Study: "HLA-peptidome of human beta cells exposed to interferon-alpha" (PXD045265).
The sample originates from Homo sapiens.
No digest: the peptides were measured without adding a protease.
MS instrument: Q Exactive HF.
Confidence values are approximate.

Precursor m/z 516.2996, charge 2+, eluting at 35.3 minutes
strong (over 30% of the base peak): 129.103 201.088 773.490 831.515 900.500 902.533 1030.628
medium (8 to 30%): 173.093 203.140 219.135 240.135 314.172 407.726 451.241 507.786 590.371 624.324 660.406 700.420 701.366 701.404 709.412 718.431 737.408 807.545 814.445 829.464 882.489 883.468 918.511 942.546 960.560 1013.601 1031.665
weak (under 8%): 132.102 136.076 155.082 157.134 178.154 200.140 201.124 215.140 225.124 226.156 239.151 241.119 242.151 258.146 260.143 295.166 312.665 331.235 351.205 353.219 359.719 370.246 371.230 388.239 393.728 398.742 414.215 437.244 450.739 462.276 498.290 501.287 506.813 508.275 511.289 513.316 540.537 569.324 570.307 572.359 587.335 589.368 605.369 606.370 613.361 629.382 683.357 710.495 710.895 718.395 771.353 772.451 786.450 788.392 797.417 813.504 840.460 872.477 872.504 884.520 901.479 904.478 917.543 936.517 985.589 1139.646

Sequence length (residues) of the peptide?
It contains 9 residues.

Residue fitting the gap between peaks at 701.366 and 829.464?
Spacing 128.098 -> lysine (K), residue mass 128.095.

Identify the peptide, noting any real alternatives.
AELQKMKAI
Match probability: 99%

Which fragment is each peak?
132.102 [y1]; 173.093 [a2]; 201.088 [b2]; 203.140 [y2]; 314.172 [b3]; 331.235 [y3]; 351.205 [y6-17^2+]; 359.719 [y6^2+]; 370.246 [int LQK]; 388.239 [int KMK]; 462.276 [y4]; 501.287 [int LQKM]; 507.786 [precursor-17^2+]; 590.371 [y5]; 683.357 [b6-18]; 701.366 [b6]; 701.404 [y6-17]; 718.431 [y6]; 829.464 [b7]; 831.515 [y7]; 872.504 [a8]; 882.489 [b8-18]; 883.468 [b8-17]; 900.500 [b8]; 942.546 [y8-18]; 960.560 [y8]
Likely co-fragmented peptide: KELATVRTI (2+, m/z 515.82): 258.146 [b2]; 371.230 [b3]; 589.368 [y5]; 660.406 [y6]; 773.490 [y7]; 902.533 [y8]